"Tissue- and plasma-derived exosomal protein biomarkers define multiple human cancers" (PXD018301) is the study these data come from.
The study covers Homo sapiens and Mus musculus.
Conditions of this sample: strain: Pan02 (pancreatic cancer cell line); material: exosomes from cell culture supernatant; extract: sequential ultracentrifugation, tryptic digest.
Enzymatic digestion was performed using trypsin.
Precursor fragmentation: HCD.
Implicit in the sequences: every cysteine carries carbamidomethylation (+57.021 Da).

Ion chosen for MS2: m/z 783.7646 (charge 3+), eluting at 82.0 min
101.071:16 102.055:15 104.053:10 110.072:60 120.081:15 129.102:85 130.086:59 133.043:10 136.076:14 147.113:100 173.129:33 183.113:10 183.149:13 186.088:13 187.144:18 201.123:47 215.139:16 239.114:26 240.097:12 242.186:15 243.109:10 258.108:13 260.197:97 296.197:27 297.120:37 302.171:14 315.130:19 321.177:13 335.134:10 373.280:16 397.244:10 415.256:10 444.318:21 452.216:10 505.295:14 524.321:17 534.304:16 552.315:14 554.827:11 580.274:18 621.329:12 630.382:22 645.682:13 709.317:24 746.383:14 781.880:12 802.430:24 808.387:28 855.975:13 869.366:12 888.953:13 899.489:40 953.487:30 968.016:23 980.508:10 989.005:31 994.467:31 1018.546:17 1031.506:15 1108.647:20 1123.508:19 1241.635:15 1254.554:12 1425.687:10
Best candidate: ISLTHSLTRVPINDGN(deam)GEAILK (prob. 95%)
PTMs: deamidation on N16
Molecular formula: C102H173N29O34
Monoisotopic mass: 2348.2700 Da
Explained intensity: 71%
Bonds covered: 14 of 21
Protein match: Complement C3 (C3, Q2UVX4)
Species: Bos taurus
Assignments:
- 147.11: y1
- 260.20: y2
- 129.10: y1-H2O
- 110.07: Imm-H
- 130.09: y1-NH3
- 201.12: b2
- 899.49: y17++
- 173.13: a2
- 989.01: b19++
- 953.49: b18++
- 296.20: b3-H2O
- 239.11: int. TH
- 802.43: y8
- 968.02: y18++
- 630.38: y6
- 444.32: y4
- 1108.65: b10
- 187.14: y3++
- 524.32: a5
- 1018.55: y19++
- 534.30: b5-H2O
- 215.14: int. LT
- 373.28: y3
- 1031.51: y10
- 1241.64: y12
- 102.06: Imm-E
- 242.19: y2-H2O
- 505.30: b9++
- 302.17: int. SLT
- 552.32: b5
- 855.98: y16++
- 258.11: int. GEA
- 240.10: int. GEA-H2O
- 554.83: b10++
- 183.11: b2-H2O
- 397.24: b4-H2O
- 415.26: b4